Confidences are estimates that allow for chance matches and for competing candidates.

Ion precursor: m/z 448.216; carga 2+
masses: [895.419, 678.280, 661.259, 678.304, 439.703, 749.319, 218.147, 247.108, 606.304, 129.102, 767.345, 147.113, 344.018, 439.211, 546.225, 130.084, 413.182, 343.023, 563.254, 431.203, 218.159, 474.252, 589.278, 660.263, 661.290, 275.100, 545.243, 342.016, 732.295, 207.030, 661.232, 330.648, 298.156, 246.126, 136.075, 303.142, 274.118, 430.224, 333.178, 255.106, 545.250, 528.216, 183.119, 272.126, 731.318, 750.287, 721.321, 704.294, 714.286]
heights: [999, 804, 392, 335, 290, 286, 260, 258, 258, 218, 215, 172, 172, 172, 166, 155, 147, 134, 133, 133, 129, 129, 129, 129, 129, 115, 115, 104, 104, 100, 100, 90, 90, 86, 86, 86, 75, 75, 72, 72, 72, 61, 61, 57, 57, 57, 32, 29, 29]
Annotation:
147.113  y1
218.147  y2
333.178  y3
563.254  b4
678.280  b5
749.319  b6
129.102  y1-H2O
130.084  y1-NH3
274.118  b2-H2O
275.100  b2-NH3
430.224  b3-H2O
431.203  b3-NH3
545.250  b4-H2O
546.225  b4-NH3
660.263  b5-H2O
661.259  b5-NH3
731.318  b6-H2O
732.295  b6-NH3
721.321  a6
439.211  parent-H2O^2+
439.703  parent-NH3^2+
895.419  parent
136.075  imm. Y
Peptide: QYRDDAK
Match confidence: 0.99
Alternatives: none
Modified residues: none
Calculated mass: 894.4195 Da

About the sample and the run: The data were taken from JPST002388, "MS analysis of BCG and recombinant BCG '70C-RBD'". Sample conditions: organism: Mycobacterium bovis BCG; medium: Sauton medium; extract: SDS-PAGE gel band, in-gel trypsin digest. For digestion, trypsin was used. Data acquired on TripleTOF 5600.